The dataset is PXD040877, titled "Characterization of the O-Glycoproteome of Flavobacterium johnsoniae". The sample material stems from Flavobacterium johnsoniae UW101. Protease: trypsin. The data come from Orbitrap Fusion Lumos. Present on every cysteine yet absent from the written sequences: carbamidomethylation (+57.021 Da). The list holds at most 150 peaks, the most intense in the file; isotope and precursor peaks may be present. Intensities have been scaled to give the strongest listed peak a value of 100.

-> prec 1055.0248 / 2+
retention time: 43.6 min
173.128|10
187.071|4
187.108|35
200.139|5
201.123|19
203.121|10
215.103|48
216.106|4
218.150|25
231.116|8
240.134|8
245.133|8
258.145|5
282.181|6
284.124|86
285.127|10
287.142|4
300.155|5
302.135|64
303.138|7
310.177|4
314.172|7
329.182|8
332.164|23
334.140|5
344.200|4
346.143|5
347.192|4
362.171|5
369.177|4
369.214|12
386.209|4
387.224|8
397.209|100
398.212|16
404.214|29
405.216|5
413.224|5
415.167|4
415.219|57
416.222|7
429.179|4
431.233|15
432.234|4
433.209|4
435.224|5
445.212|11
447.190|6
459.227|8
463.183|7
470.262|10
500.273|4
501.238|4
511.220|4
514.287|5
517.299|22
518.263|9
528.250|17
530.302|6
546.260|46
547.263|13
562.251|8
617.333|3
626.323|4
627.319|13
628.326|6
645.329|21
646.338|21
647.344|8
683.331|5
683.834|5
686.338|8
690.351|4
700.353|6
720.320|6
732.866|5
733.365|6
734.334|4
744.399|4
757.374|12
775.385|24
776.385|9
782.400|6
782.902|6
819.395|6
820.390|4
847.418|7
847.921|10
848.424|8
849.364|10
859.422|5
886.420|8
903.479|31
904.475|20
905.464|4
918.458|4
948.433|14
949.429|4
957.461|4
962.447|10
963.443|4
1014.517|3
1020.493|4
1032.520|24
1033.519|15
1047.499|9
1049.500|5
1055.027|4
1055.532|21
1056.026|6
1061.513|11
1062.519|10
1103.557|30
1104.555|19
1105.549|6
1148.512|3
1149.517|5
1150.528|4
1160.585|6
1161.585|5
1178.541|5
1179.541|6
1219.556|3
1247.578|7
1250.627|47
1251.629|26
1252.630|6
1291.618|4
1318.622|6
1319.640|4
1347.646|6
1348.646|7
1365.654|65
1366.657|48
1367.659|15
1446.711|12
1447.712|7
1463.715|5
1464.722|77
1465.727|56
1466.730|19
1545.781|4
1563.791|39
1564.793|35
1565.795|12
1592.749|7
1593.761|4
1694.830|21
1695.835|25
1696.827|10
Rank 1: DVSLMVVDFAEKEEIGEAK
How sure: 99%
Alternative assignments: none
PTMs: none; Molecular formula: C92H149N21O33S; Share of listed intensity explained: 83%; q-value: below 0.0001; Organism: Flavobacterium johnsoniae; Precursor neutral mass: 2108.035 Da; Stretches of unproven order: D1-V2, A18-K19
Explained peaks:
y2 +AK: 218.15
y3 +E: 347.19
y4 +G: 404.21
y5 +I: 517.30
y6 +E: 646.34
y7 +E: 775.39
y8 +K: 903.48
y9 +E: 1032.52
y10 +A: 1103.56
y11 +F: 1250.63
y12 +D: 1365.65
y12 2+: 683.33
y13 +V: 1464.72
y13 2+: 732.87
y14 +V: 1563.79
y14 2+: 782.40
y15 +M: 1694.83
y15 2+: 847.92
b2 +DV: 215.10
b3 +S: 302.14
b4 +L: 415.22
b5 +M: 546.26
b6 +V: 645.33
b7 +V: 744.40
b8 +D: 859.42
b13: 1463.72
b14 +E: 1592.75
y2-H2O: 200.14
y2-NH3: 201.12
y3-H2O: 329.18
y5-NH3: 500.27
y7-H2O: 757.37
y9-H2O: 1014.52
y12-H2O: 1347.65
y13-H2O: 1446.71
y14-H2O: 1545.78
b3-H2O: 284.12
b4-H2O: 397.21
b5-H2O: 528.25
b6-H2O: 627.32
a2: 187.11
a4: 387.22
a5: 518.26
a6: 617.33
precursor 2+: 1055.03
internal GE: 187.07
internal MV-CO: 203.12
internal MV: 231.12
internal EK-H2O: 240.13
internal LM: 245.13
internal EK: 258.15
internal EIG: 300.16
internal VVD: 314.17
internal SLM: 332.16
internal DFA: 334.14
internal LMV: 344.20
internal VDF: 362.17
internal VSLM: 431.23
internal VDFA: 433.21
internal MVVD: 445.21
internal DFAE: 463.18
b2 M+1: 216.11
b3-H2O M+1: 285.13
b3 M+1: 303.14
b4-H2O M+1: 398.21
y4 M+1: 405.22
b4 M+1: 416.22
internal VSLM M+1: 432.23
b5 M+1: 547.26
b6-H2O M+1: 628.33
y6 M+1: 647.34
y12 2+ M+1: 683.83
y13 2+ M+1: 733.37
y7 M+1: 776.39
y14 2+ M+1: 782.90
y15 2+ M+1: 848.42
y8 M+1: 904.48
y9 M+1: 1033.52
y10 M+1: 1104.56
y10 M+2: 1105.55
y11 M+1: 1251.63
y11 M+2: 1252.63
y12-H2O M+1: 1348.65
y12 M+1: 1366.66
y12 M+2: 1367.66
y13-H2O M+1: 1447.71
y13 M+1: 1465.73
y13 M+2: 1466.73
y14 M+1: 1564.79
y14 M+2: 1565.80
b14 M+1: 1593.76
y15 M+1: 1695.84
y15 M+2: 1696.83